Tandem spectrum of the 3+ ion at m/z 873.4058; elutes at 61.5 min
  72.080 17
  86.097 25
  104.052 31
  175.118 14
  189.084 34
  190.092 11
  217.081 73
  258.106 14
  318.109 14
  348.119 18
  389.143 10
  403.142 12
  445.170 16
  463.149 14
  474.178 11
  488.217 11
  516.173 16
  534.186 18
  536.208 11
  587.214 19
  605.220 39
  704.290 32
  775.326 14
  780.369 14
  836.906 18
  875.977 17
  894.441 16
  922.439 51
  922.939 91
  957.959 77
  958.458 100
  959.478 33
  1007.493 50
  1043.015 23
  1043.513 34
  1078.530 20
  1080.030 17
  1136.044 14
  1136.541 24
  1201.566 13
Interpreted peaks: 175.118 -> y1 +R, 780.369 -> y13(2+), 836.906 -> y14(2+) +L, 922.439 -> y16(2+) +GN, 1007.493 -> y18(2+) +VA, 1043.015 -> y19(2+) +A, 1078.530 -> y20(2+) +A, 1136.044 -> y21(2+) +D, 1201.566 -> y22(2+) +M, 217.081 -> b2 +SE, 348.119 -> b3 +M, 463.149 -> b4 +D, 534.186 -> b5 +A, 605.220 -> b6 +A, 704.290 -> b7 +V, 775.326 -> b8 +A, 516.173 -> b5-H2O, 587.214 -> b6-H2O, 189.084 -> a2, 258.106 -> int(DAA), 318.109 -> int(MDA), 72.080 -> imm(V), 86.097 -> imm(L/I), 104.052 -> imm(M), 922.939 -> y16(2+) 13C, 1043.513 -> y19(2+) 13C, 1136.541 -> y21(2+) 13C
Match: SEMDAAVAGNLGQALYHWEAAEER
Est. probability: 90%
Precursor mass error: +3.4 ppm
Share of listed intensity explained: 68%
Protein match: OmpA-like domain-containing protein (MEALZ_0586, G4SZZ3)
Residues: 32-55
Species: Methylotuvimicrobium alcaliphilum
Measured neutral mass: 2617.196 Da
Residues whose order the peaks leave open: S1-E2, G9-N10, G12-E23

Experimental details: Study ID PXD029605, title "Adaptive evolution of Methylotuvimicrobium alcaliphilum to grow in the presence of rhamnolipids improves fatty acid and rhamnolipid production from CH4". Species of origin: Methylotuvimicrobium alcaliphilum 20Z. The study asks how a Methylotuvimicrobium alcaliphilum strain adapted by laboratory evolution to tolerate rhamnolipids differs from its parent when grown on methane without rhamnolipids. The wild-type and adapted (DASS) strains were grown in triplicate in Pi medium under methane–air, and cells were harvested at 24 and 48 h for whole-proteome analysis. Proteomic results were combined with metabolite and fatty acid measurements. Sample conditions: material: cells; medium: Pi medium with methane. Proteins were digested with trypsin. Note that the instrument was 6550 iFunnel Q-TOF LC/MS.